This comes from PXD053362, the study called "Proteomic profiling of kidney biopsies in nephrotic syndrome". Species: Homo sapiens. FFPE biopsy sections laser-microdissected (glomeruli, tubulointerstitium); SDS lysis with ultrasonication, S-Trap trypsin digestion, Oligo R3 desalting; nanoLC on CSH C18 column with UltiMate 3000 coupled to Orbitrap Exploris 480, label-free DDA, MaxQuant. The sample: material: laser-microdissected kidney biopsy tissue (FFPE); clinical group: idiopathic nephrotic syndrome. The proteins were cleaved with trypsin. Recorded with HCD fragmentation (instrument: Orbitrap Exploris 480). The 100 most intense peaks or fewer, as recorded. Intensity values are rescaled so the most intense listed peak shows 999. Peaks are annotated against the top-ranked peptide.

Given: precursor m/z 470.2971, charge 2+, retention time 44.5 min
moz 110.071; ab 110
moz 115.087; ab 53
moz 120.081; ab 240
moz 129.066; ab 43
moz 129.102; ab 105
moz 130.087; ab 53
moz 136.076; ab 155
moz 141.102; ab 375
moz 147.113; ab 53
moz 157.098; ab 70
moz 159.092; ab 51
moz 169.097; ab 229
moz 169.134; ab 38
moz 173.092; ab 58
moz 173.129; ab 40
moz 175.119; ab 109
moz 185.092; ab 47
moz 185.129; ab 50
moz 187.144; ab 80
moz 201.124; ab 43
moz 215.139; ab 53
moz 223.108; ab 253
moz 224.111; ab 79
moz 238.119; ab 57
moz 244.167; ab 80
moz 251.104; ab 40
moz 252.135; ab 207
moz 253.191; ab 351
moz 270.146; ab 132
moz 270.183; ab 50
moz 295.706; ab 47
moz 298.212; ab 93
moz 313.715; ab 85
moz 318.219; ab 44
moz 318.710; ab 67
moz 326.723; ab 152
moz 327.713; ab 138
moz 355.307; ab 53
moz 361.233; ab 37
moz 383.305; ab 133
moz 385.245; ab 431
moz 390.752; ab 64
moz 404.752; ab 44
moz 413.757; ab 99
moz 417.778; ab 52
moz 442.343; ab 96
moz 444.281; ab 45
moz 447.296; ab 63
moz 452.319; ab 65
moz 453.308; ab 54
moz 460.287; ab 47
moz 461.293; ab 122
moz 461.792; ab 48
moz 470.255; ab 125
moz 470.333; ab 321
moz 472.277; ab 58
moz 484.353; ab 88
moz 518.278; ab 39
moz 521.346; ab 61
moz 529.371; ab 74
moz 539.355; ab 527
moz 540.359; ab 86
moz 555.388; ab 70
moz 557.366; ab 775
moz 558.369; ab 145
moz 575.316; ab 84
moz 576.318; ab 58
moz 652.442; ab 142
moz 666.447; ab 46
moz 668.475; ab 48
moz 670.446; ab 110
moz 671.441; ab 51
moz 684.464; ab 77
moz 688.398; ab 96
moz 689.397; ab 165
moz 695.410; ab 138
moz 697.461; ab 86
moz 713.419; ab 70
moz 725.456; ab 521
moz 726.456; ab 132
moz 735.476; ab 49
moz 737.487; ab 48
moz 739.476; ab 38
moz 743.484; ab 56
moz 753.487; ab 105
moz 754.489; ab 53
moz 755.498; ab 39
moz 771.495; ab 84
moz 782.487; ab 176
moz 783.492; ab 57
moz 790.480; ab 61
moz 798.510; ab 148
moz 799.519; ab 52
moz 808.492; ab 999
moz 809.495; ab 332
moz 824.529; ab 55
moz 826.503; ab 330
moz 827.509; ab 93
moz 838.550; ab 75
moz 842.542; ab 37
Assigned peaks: 147.113: y1 +K, 244.167: y2 +P, 725.456: y7, 826.503: y8 +T, 413.757: y8++, 215.139: b2 +LT, 385.245: b4 +LG, 129.102: y1-H2O, 130.087: y1-NH3, 808.492: y8-H2O, 404.752: y8-H2O++, 187.144: a2, 461.293: precursor-H2O++, 461.792: precursor-H2O++ iso1, 726.456: y7 iso1, 809.495: y8-H2O iso1, 827.509: y8 iso1
Sequence: LTLGLPTPK
How sure: 90%
Modifications: none
Calculated monoisotopic mass: 938.5801 Da
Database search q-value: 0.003
Species: Homo sapiens
Precursor neutral mass: 938.580 Da